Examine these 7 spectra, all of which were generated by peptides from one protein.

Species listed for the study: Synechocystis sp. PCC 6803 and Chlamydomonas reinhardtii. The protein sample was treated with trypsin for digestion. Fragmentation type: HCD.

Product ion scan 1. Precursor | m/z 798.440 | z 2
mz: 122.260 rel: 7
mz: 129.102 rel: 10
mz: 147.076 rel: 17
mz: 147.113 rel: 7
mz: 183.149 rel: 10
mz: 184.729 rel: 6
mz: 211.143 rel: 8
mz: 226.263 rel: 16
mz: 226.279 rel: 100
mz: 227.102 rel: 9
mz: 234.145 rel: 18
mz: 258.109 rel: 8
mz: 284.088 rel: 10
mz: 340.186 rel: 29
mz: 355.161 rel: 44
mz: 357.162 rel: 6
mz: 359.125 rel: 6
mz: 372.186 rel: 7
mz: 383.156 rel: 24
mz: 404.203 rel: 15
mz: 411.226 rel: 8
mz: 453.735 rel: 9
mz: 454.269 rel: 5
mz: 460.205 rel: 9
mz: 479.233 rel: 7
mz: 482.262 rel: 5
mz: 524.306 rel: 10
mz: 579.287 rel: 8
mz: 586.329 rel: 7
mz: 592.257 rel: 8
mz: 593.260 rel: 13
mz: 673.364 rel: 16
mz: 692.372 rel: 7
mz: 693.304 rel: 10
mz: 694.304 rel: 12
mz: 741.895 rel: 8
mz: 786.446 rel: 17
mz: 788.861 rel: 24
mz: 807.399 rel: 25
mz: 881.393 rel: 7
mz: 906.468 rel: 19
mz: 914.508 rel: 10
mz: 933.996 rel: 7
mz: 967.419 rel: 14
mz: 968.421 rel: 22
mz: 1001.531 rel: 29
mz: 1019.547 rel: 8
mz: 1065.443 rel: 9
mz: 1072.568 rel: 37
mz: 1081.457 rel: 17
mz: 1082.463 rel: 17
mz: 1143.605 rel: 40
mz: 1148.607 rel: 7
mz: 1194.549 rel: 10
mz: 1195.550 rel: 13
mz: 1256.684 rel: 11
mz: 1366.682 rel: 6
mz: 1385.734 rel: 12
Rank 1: LPELAASQLSGSAPVR (near certain, 99%)
Matched peaks: 1143.605 y12; 1072.568 y11; 340.186 b3; 1001.531 y10; 786.446 y8; 673.364 y7; 1385.734 y14; 1256.684 y13; 183.149 a2; 524.306 b5; 914.508 y9; 211.143 b2; 741.895 y15++; 586.329 y6; 482.262 internal PELAA

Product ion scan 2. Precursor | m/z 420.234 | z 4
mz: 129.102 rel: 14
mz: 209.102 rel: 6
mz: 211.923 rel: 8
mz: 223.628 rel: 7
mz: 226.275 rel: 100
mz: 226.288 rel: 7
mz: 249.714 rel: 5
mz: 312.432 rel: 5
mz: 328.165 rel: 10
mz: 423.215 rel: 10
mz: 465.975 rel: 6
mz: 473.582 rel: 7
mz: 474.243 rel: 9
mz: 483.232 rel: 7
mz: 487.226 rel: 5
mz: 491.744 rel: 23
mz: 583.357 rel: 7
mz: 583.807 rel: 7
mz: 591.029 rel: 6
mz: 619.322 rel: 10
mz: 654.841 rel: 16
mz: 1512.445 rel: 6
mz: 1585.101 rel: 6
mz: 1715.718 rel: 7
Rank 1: KLQAAALHAQAEDRR (near certain, 99%)
Matched peaks: 491.744 y8++; 654.841 y12++; 619.322 y11++; 328.165 y8+++; 423.215 y7++; 583.357 b6; 223.628 y3++; 583.807 y10++; 483.232 y8-NH3++

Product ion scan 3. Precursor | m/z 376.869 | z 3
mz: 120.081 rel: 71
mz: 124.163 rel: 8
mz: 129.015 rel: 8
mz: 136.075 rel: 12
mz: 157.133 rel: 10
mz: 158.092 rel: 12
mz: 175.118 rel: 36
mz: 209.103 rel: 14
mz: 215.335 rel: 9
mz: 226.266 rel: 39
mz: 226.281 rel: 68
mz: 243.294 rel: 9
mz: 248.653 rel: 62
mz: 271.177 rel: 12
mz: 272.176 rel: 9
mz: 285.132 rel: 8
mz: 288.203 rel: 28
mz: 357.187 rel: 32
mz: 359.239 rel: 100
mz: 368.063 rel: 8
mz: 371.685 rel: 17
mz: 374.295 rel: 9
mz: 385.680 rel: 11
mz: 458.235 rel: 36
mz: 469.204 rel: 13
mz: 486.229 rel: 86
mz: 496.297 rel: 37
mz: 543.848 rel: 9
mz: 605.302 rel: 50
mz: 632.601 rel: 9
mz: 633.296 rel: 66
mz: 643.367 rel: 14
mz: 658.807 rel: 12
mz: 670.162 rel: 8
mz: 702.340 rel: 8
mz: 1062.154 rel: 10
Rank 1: REAEFHALR (near certain, 99%)
Matched peaks: 359.239 y3; 486.229 b4; 120.081 imm(F); 633.296 b5; 248.653 y4++; 605.302 a5; 496.297 y4; 458.235 a4; 175.118 y1; 357.187 b3; 288.203 y2; 209.103 internal HA; 643.367 y5; 469.204 b4-NH3; 158.092 y1-NH3; 271.177 y2-NH3; 385.680 b6++; 285.132 internal FH

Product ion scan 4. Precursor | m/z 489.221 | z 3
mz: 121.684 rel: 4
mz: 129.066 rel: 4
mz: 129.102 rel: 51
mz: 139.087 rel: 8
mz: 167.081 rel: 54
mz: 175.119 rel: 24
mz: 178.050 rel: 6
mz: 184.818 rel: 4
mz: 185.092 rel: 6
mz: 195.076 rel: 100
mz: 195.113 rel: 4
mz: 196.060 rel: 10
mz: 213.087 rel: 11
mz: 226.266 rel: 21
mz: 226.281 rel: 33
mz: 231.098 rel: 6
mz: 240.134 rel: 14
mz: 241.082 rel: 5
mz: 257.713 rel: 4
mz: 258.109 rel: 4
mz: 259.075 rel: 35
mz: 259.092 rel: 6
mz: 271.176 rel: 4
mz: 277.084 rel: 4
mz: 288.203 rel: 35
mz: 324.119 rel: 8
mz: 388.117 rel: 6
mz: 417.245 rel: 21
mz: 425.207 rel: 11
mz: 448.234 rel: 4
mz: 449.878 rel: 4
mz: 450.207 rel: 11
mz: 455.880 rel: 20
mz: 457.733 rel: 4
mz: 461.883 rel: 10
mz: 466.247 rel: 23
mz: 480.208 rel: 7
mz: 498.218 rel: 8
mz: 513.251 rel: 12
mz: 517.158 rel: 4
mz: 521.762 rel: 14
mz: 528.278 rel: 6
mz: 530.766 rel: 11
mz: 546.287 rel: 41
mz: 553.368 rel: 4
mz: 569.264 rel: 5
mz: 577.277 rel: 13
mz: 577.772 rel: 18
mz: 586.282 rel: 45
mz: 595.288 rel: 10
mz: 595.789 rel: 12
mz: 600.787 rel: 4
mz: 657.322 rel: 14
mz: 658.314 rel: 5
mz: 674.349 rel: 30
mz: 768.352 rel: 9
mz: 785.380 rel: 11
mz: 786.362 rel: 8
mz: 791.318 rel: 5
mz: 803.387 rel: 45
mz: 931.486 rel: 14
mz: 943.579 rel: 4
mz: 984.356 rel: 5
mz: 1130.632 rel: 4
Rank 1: EM[+15.9949]EEKEQEELR (near certain, 99%)
Matched peaks: 803.387 y6; 586.282 y9-H2O++; 546.287 y4; 259.075 b2-H2O; 288.203 y2; 674.349 y5; 175.119 y1; 466.247 y7++; 417.245 y3; 931.486 y7; 521.762 y8-H2O++; 657.322 y5-NH3; 595.789 y9++ isotope; 530.766 y8++; 785.380 y6-H2O; 213.087 b2-CH4SO; 595.288 y9++; 786.362 y6-NH3; 528.278 y4-H2O; 259.092 internal EE; 388.117 b3-H2O; 231.098 internal EE-CO; 241.082 internal EE-H2O; 517.158 b4-H2O; 258.109 internal EQ; 277.084 b2; 457.733 y7-NH3++; 271.176 y2-NH3

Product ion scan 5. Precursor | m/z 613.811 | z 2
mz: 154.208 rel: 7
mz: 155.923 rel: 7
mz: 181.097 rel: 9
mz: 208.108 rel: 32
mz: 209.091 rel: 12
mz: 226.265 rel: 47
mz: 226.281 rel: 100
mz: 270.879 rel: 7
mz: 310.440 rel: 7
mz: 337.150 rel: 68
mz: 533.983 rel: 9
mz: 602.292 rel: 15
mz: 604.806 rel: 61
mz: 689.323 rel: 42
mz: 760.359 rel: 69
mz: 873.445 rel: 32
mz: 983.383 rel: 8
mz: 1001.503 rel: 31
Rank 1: QPQLASYYTR (near certain, 99%)
Matched peaks: 760.359 y6; 337.150 b3-NH3; 604.806 parent-H2O++; 689.323 y5; 208.108 b2-H2O; 873.445 y7; 1001.503 y8; 602.292 y4; 209.091 b2-NH3

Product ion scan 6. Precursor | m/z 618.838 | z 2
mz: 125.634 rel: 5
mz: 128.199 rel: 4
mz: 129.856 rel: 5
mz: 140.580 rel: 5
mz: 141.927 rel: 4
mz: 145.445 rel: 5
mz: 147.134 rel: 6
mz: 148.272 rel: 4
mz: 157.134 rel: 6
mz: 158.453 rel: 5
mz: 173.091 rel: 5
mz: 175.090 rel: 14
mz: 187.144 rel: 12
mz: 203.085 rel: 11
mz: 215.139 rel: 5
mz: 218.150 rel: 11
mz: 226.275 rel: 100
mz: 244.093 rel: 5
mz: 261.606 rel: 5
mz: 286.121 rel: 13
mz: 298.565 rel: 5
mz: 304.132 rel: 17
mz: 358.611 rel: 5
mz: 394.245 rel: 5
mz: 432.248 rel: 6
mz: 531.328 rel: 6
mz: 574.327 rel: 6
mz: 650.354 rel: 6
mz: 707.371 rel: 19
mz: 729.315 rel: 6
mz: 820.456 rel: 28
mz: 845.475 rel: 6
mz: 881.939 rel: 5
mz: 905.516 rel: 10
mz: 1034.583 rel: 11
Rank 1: MATILGFAVDAK (near certain, 99%)
Matched peaks: 820.456 y8; 707.371 y7; 304.132 b3; 175.090 a2; 286.121 b3-H2O; 218.150 y2; 1034.583 y10; 203.085 b2; 432.248 y4; 650.354 y6

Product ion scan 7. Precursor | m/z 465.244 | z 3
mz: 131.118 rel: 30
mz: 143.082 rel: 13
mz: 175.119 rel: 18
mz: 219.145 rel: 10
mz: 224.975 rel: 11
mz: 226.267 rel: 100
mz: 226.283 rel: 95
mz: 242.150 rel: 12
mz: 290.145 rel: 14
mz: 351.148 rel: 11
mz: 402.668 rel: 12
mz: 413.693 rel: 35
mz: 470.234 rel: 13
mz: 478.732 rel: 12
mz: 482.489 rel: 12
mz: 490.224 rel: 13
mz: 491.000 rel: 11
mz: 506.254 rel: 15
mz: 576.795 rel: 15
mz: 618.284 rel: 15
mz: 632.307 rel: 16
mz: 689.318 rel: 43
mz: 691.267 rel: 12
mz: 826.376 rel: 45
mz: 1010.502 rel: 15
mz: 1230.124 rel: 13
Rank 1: LQAAALHAQAEDR (near certain, 99%)
Matched peaks: 826.376 y7; 689.318 y6; 413.693 y7++; 175.119 y1; 632.307 y12-NH3++; 1010.502 y9; 618.284 y5; 576.795 y11++; 290.145 y2; 470.234 y8++; 143.082 internal AA; 490.224 y4; 242.150 b2

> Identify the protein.
Eukaryotic translation initiation factor 3 subunit A (CHLRE_13g564250v5, A0A2K3CZ51, Chlamydomonas reinhardtii).

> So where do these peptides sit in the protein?
QPQLASYYTR (273-282), MATILGFAVDAK (364-375), LPELAASQLSGSAPVR (431-446), KLQAAALHAQAEDRR (609-623), LQAAALHAQAEDR (610-622), EMEEKEQEELR (639-649), REAEFHALR (769-777).

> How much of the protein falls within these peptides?
The protein has 1033 residues and they cover 73 of them (7%).